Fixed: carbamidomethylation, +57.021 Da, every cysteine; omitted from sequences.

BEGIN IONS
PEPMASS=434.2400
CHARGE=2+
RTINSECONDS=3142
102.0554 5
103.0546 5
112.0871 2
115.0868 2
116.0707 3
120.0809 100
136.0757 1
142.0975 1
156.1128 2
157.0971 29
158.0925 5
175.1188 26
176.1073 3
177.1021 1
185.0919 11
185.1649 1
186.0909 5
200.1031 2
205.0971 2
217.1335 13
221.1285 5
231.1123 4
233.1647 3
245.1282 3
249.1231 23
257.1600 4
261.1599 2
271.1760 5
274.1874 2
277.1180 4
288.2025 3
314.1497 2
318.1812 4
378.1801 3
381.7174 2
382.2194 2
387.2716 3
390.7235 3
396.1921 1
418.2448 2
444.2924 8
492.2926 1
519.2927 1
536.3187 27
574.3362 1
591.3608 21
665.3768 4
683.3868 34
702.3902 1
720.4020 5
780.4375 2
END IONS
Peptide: SPFTFLR
Confidence: 0.98
Close rivals: none
Modifications: none | Share of listed intensity explained: 78% | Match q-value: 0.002 | Measured neutral mass: 866.465 Da
Peak identities: imm. R-NH3 112.0871, imm. F 120.0809, a2 157.0971, y1-NH3 158.0925, y1 175.1188, b2 185.0919, int(PF-CO) 217.1335, int(FT-CO) 221.1285, int(FT-H2O) 231.1123, int(FL-CO) 233.1647, int(PF) 245.1282, int(FT) 249.1231, int(FL) 261.1599, y2-NH3 271.1760, y2 288.2025, b3-H2O 314.1497, int(FTF-H2O) 378.1801, y6-H2O²⁺ 381.7174, y6²⁺ 390.7235, int(FTF) 396.1921, y3-NH3 418.2448, y4-NH3 519.2927, y4 536.3187, y5-H2O 665.3768, y5 683.3868, y6 780.4375

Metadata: Sample organism: Synechococcus elongatus PCC 7942 = FACHB-805. Isolated thylakoid membranes digested in-solution with trypsin (Rapigest, ammonium bicarbonate), C18 StageTip desalting; nanoLC-MS/MS on a Q Exactive in data-dependent top-10 mode; label-free quantification in Progenesis QI. Sample details: strain: PCC 7942; material: isolated thylakoid membranes; genotype: wild type; medium: BG11; treatment: growth light (40 µmol photons m-2 s-1); time: 14 days. The digest was prepared with trypsin. Spectra were acquired on Q Exactive.